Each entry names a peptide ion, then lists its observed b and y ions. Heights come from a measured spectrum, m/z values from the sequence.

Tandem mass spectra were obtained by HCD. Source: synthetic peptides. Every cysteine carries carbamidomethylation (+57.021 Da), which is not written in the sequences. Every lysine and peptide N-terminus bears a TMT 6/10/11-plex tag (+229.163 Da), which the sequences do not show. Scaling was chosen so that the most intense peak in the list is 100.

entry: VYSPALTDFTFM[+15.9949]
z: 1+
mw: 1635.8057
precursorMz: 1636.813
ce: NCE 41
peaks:
(329.239 100.0) "b1"
(492.302 70.0) "b2"
(579.334 63.0) "b3"
(747.424 31.0) "b5"
(1076.583 12.0) "b8"
(860.508 8.0) "b6"
(676.387 7.0) "b4"
(166.053 5.0) "y1"
(313.122 4.0) "y2"
(961.556 3.0) "b7"

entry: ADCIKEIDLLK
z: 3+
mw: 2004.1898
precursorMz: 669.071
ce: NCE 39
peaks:
(702.384 100.0) "b8^2"
(602.444 58.0) "y3"
(376.276 50.0) "y1"
(416.234 47.0) "b2"
(588.328 40.0) "b6^2"
(717.471 23.0) "y4"
(489.360 22.0) "y2"
(795.489 21.0) "y9^2"
(758.926 19.0) "b9^2"
(523.807 18.0) "b5^2"
(301.207 14.0) "b1"
(644.870 14.0) "b7^2"
(830.555 14.0) "y5"
(576.265 13.0) "b3"
(815.468 13.0) "b10^2"
(658.931 10.0) "y7^2"
(689.349 9.0) "b4"
(959.597 8.0) "y6"
(853.002 6.0) "y10^2"
(715.473 5.0) "y8^2"
(1175.649 3.0) "b6"
(1403.760 3.0) "b8"
(1288.734 1.0) "b7"

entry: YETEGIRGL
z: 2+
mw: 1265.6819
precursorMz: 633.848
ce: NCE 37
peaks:
(809.388 100.0) "b5"
(515.330 93.0) "y5"
(539.790 85.0) "b7^2"
(752.366 61.0) "b4"
(522.276 54.0) "b2"
(393.234 44.0) "b1"
(745.420 42.0) "y7"
(922.472 35.0) "b6"
(623.324 34.0) "b3"
(874.463 32.0) "y8"
(189.123 29.0) "y2"
(568.301 16.0) "b8^2"
(345.224 15.0) "y3"
(132.102 13.0) "y1"
(644.373 13.0) "y6"
(458.309 5.0) "y4"
(373.214 2.0) "y7^2"

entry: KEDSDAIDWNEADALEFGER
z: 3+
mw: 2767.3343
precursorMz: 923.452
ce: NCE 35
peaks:
(666.856 100.0) "b8^2"
(517.282 88.0) "b5^2"
(552.800 37.0) "b6^2"
(821.415 35.0) "y7"
(416.252 31.0) "b3^2"
(1007.479 25.0) "y9"
(1250.565 20.0) "y11"
(609.343 19.0) "b7^2"
(508.251 18.0) "y4"
(936.442 17.0) "y8"
(1332.705 16.0) "b8"
(1033.557 15.0) "b5"
(1136.522 15.0) "y10"
(1436.644 15.0) "y12"
(175.119 13.0) "y1"
(1104.594 10.0) "b6"
(637.294 9.0) "y5"
(816.917 9.0) "b10^2"
(881.438 9.0) "b11^2"
(1551.671 9.0) "y13"
(750.378 8.0) "y6"
(759.896 8.0) "b9^2"
(974.470 7.0) "b13^2"
(831.498 6.0) "b3"
(1217.678 6.0) "b7"
(358.739 4.0) "b2^2"
(361.183 4.0) "y3"
(459.768 3.0) "b4^2"
(1009.989 3.0) "b14^2"
(587.428 2.0) "b1"
(916.957 2.0) "b12^2"
(1297.619 2.0) "b19^2"
(1735.792 2.0) "y15"
(294.218 1.0) "b1^2"
(1066.531 1.0) "b15^2"

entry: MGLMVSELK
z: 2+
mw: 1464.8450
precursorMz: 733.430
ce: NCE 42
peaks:
(531.316 100.0) "b3"
(662.357 95.0) "b4"
(376.276 87.0) "y1"
(418.232 81.0) "b2"
(489.360 55.0) "y2"
(705.434 53.0) "y4"
(361.211 51.0) "b1"
(761.425 37.0) "b5"
(804.503 26.0) "y5"
(977.500 25.0) "b7"
(848.457 24.0) "b6"
(618.402 22.0) "y3"
(935.543 19.0) "y6"
(1105.649 13.0) "y8"
(1090.584 8.0) "b8"
(1048.627 3.0) "y7"